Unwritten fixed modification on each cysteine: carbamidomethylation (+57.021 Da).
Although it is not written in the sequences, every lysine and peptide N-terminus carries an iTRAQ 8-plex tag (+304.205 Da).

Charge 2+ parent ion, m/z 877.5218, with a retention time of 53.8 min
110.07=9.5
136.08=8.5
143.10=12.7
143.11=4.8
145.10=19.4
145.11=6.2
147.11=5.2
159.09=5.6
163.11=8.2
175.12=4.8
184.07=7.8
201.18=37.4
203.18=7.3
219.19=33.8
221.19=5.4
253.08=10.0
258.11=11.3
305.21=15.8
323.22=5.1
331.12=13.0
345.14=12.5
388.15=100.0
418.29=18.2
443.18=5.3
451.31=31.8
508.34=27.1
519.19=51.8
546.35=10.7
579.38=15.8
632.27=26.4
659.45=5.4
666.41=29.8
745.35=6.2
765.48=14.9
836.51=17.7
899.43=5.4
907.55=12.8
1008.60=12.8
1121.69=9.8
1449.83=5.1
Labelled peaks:
y1 +K 451.31
b1 +I 418.29
b2 +Q 546.35
b3 +I 659.45
Best match: IQILECLEK - highly likely
Error: +1.2 ppm | Share of listed intensity explained: 10% | Organism: Penaeus vannamei

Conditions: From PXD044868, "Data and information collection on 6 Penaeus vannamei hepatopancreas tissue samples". The sample is from Penaeus vannamei. The protein sample was treated with trypsin for digestion. Measurements were performed with Q Exactive HF as the instrument.